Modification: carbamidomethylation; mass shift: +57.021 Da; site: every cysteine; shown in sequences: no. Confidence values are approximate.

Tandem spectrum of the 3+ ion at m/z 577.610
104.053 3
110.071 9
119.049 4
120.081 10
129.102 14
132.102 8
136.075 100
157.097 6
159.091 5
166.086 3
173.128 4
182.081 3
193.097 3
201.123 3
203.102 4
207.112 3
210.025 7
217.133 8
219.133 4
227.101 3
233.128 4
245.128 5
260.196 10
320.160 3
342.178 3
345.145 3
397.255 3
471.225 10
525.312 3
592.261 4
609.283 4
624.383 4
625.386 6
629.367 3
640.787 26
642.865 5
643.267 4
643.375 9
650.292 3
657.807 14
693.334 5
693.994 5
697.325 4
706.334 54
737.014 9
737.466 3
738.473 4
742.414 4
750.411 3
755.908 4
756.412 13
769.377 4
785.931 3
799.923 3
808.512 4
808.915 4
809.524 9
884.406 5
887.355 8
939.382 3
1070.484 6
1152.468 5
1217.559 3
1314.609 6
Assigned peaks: y1 132.102 | y2 260.196 | y3 397.255 | y4 525.312 | y6 769.377 | y7 884.406 | y8 1070.484 | y9 1217.559 | y9++ 609.283 | y10 1314.609 | y10++ 657.807 | y11++ 706.334 | y11+++ 471.225 | b2 157.097 | b3 320.160 | y11-H2O++ 697.325 | a2 129.102 | int(PF-CO) 217.133 | int(PF) 245.128 | int(PPF) 342.178 | imm H 110.071 | imm F 120.081 | imm Y 136.075 | imm W 159.091
Plausible peptides:
- VGYPPFWDEDQHKL 0.99
Modified residues: none | Theoretical neutral mass: 1729.8100 Da | Share of listed intensity explained: 59% | Cleavages seen: 11 of 13 | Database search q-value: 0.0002 | Residues whose order the peaks leave open: V1-G2, E9-D10

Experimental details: Sampled organism(s): Homo sapiens. The sample: material: prefrontal cortex, sarkosyl-insoluble filament extract; clinical group: FTLD-TDP type C; extract: sarkosyl-insoluble, chymotrypsin digest; fraction: 1. The protease used was chymotrypsin. How were the spectra acquired? On Q Exactive Plus, using HCD.